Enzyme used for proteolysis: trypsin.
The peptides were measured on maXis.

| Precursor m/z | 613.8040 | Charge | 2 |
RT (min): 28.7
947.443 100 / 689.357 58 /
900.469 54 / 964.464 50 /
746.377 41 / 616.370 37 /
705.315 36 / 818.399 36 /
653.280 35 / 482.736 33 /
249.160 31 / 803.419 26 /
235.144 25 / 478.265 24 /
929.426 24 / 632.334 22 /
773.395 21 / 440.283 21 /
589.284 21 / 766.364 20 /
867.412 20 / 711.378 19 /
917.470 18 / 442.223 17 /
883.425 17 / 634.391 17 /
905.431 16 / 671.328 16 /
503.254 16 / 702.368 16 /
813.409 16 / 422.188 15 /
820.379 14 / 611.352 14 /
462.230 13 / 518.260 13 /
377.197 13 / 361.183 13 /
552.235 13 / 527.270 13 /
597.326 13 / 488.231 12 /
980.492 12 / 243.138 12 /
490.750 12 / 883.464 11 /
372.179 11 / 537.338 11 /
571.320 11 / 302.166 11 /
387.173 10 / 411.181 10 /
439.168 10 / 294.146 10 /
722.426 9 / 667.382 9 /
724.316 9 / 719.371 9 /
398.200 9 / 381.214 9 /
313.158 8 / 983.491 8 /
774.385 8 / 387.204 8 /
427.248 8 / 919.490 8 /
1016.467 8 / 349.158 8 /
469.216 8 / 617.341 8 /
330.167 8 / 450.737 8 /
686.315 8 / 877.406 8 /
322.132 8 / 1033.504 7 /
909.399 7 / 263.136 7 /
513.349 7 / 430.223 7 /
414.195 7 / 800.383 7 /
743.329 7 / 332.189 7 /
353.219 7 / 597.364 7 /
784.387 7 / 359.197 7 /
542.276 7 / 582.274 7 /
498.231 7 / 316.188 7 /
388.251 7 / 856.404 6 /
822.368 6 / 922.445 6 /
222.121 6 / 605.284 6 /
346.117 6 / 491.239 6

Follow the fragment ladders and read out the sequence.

The precursor at m/z 613.8040, charge 2+, has a neutral mass of 1225.593 Da.

Beginning at water plus a proton (19.018), read the y ions from the C-terminus:
y2 294.146: +275.128 = perhaps F + Q, or K + M(+15.99) (order unknown)
y4 552.235: +258.089 = a mass that would fit E + E
y5 653.280: +101.045 = T
y6 766.364: +113.084 = L/I
y7 867.412: +101.048 = T
y8 964.464: +97.052 = P
The whole peptide (MH+) lies 262.14 above the last y ion, matching perhaps V + Y (order unknown)

Putting the steps together: <gap 262.14>PTLT<gap 258.089><gap 275.128>. This is not a full sequence. Each L may be isoleucine.

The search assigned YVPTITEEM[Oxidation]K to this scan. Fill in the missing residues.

Gap 262.14 -> YV (262.132)
Gap 258.089 -> EE (258.085)
Gap 275.128 -> M[Oxidation]K (275.130)
The peptide's calculated mass is 1225.590 Da.

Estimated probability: 0.99
Peak assignments: a_2 = 235.144 | b_2 = 263.136 | y_2 = 294.146 | int. TIT = 316.188 | y_8-CH4SO^2+ = 450.737 | y_8^2+ = 482.736 | y_4-CH4SO = 488.231 | y_4 = 552.235 | y_5-CH4SO = 589.284 | prec-NH3^2+ = 605.284 | y_5 = 653.280 | int. PTITEE = 671.328 | y_6-CH4SO = 702.368 | y_6 = 766.364 | y_7-CH4SO = 803.419 | y_7 = 867.412 | y_8-CH4SO = 900.469 | y_8-NH3 = 947.443 | y_8 = 964.464